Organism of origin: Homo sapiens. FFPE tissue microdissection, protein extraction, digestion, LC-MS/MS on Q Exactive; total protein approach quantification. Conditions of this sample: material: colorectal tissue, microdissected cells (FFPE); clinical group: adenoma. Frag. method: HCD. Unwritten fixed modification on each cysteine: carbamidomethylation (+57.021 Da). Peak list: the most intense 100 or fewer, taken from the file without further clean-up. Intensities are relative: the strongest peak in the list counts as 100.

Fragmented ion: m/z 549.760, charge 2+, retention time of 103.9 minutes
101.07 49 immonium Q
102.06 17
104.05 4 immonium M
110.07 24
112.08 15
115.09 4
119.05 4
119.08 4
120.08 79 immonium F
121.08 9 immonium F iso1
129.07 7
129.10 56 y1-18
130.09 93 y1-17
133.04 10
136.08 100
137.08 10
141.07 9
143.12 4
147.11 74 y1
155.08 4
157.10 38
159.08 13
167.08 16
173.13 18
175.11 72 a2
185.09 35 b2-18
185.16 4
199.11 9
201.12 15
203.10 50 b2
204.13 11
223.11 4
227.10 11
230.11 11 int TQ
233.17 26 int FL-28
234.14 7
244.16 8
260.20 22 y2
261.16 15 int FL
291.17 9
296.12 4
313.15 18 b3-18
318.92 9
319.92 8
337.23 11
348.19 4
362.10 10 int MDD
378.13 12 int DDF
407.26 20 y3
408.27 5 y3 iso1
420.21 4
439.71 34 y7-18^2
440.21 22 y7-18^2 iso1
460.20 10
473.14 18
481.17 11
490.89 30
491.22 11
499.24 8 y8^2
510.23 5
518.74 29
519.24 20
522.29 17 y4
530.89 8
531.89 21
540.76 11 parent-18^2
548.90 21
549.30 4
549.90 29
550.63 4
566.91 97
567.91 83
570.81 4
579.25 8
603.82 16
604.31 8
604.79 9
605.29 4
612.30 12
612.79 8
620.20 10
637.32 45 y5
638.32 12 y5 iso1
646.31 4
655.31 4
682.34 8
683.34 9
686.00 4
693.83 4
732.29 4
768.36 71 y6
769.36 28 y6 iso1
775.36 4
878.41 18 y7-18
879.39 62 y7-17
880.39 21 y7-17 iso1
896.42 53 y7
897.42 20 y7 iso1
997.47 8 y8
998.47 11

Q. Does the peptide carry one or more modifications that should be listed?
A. No modification to report.

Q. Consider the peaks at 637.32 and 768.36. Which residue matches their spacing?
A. Gap of 131.04 observed, consistent with residue mass 131.04 for methionine (M).

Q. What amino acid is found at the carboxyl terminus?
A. That is lysine (K).

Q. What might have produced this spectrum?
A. TTQMDDFLK [0.99]

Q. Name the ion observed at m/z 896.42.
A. It is y7 at m/z 896.42: the last 7 residues (QMDDFLK), charge 1+.

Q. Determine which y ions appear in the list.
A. y1, y2, y3, y4, y5, y6, y7 and y8.

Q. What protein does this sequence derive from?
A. Villin-1 (VIL1, P09327), residues 82 to 90.